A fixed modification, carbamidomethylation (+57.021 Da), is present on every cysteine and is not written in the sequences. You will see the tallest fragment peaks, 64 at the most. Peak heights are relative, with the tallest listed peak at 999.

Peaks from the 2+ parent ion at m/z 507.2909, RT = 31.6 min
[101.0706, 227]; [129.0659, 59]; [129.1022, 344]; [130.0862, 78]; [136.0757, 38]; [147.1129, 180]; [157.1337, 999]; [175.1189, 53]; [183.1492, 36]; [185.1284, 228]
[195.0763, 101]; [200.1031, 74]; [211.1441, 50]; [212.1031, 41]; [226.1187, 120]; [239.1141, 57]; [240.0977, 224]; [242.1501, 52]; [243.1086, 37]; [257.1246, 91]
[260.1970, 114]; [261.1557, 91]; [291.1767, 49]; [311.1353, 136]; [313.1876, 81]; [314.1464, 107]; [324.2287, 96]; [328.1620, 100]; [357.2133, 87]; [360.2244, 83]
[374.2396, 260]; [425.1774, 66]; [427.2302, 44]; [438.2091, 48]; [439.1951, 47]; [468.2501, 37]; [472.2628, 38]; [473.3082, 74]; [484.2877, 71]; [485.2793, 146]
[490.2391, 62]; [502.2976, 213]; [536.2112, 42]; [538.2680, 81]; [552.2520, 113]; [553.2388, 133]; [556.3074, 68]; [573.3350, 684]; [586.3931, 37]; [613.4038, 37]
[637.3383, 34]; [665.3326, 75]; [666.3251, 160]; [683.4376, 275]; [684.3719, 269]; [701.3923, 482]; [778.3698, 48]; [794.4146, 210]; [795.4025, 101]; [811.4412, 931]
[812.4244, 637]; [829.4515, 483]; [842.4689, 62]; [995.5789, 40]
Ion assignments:
y1: 147.1129
y2: 260.1970
y3: 374.2396
y4: 502.2976
y5: 573.3350
y6: 701.3923
y7: 829.4515
b2: 185.1284
b3: 313.1876
y1-H2O: 129.1022
y1-NH3: 130.0862
y3-NH3: 357.2133
y4-H2O: 484.2877
y5-NH3: 556.3074
y6-NH3: 684.3719
y7-NH3: 812.4244
a2: 157.1337
int. QA: 200.1031
int. IQ: 242.1501
int. QN: 243.1086
int. QQ: 257.1246
int. AQN: 314.1464
int. QQA: 328.1620
imm(Q): 101.0706
Peptide: AIQQAQNLK [very high, 99%]
Elemental formula: C43H76N14O14 | Calculated mass: 1012.5665 Da | Precursor mass error: +0.7 ppm | Share of listed intensity explained: 59% | Bonds covered: 7 of 8 | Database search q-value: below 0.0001 | Measured neutral mass: 1012.567 Da | Stretches of unproven order: A1-I2
Probably co-isolated: SNKPILVGGK/2 at m/z 506.81, with y3 261.1557, y4 360.2244, b4 427.2302, y5 473.3082, y6 586.3931

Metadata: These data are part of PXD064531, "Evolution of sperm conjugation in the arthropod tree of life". For digestion, trypsin was used. The experiment used Orbitrap Fusion Lumos as its mass spectrometer.